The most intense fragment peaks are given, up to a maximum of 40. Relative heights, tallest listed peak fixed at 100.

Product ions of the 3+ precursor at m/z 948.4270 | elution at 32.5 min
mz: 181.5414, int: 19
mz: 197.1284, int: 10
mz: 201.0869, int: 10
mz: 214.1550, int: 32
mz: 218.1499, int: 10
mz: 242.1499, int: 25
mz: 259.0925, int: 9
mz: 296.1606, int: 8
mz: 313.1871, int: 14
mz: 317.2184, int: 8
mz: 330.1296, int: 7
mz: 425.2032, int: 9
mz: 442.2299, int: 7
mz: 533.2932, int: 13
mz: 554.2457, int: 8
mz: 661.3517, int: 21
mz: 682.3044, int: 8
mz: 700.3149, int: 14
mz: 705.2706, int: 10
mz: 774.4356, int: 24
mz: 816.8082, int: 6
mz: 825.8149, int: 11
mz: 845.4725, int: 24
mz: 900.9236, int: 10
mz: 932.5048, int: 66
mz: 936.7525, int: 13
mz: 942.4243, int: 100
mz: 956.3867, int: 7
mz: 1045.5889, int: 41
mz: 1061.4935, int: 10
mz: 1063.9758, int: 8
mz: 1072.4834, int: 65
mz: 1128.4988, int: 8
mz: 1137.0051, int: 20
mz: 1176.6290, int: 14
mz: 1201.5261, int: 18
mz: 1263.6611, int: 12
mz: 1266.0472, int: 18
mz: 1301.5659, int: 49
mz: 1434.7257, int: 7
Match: QLAEEEPMDTDQGNSMLSAIQSEVAK with a sodium ion in place of a proton (+21.982 Da) (unlocalised)
Estimated probability: 90%
Competing matches: -
Peak annotations: p-H2O^3+ at 942.4243, y9 at 932.5048, y20^2+ at 1072.4834, y24^2+ at 1301.5659, y10 at 1045.5889, a2 at 214.1550, b2 at 242.1499, y8 at 845.4725, y7 at 774.4356, y6 at 661.3517, y21^2+ at 1137.0051, y22^2+ at 1201.5261, y23^2+ at 1266.0472, y11 at 1176.6290, b6 at 700.3149, b3 at 313.1871, y5 at 533.2932, y12 at 1263.6611, y2 at 218.1499, int. AE at 201.0869, y17^2+ at 900.9236, b4-NH3 at 425.2032, int. EE at 259.0925, b6-H2O at 682.3044, y21-NH3^2+ at 1128.4988, b3-NH3 at 296.1606, y3 at 317.2184, b5-NH3 at 554.2457, y20-NH3^2+ at 1063.9758, b4 at 442.2299, y14 at 1434.7257, int. AEE at 330.1296

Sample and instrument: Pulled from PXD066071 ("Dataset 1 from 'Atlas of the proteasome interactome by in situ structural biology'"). Sample organism: Homo sapiens. Recorded for this sample: treatment: in situ SDA crosslinking with UV; fraction: SEC fraction 5. The proteins were cleaved with trypsin. Instrument used: Orbitrap Eclipse.